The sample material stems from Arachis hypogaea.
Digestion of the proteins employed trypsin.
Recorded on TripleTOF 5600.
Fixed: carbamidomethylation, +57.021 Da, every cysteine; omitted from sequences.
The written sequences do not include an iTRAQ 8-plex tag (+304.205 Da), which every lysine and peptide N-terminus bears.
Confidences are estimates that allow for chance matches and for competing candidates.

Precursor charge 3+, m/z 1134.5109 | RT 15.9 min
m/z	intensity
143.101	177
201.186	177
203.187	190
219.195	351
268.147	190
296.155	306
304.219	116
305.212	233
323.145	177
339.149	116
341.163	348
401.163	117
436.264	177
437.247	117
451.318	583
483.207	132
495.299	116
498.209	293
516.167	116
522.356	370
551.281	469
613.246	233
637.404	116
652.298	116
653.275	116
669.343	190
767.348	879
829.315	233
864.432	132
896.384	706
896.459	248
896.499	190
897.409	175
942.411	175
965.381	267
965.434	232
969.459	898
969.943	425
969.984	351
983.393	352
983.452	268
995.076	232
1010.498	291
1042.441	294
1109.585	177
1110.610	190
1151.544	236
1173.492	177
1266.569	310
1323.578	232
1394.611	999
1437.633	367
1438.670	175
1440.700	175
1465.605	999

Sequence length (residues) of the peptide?
Its length is 27 residues.

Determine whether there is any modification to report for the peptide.
No, none to report.

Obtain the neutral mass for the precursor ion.
Take the m/z, subtract 1.00728, multiply what remains by 3, and you get 3400.511 Da.

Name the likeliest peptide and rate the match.
MDTDESPADGAAPPTSNDTDVNMQDAK (firm, 99%)

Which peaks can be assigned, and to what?
451.318 → y_1+
522.356 → y_2+
637.404 → y_3+
896.499 → y_5+
1010.498 → y_6+
1109.585 → y_7+
1440.700 → y_10+
436.264 → b_1+
551.281 → b_2+
767.348 → b_4+
896.384 → b_5+
983.452 → b_6+
1151.544 → b_8+
1266.569 → b_9+
1323.578 → b_10+
1394.611 → b_11+
1465.605 → b_12+
965.434 → b_6-H2O+
305.212 → intact tag

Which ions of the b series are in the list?
b1, b2, b4, b5, b6, b8, b9, b10, b11 and b12.

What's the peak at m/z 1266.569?
m/z 1266.569 is due to b_9+, that is, the first 9 residues (MDTDESPAD), charge 1+.

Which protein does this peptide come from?
Heat shock 70 kDa protein (Ahy_B09g094800, A0A444XCH2), residues 521 to 547; number of other genes with the same peptide: 1.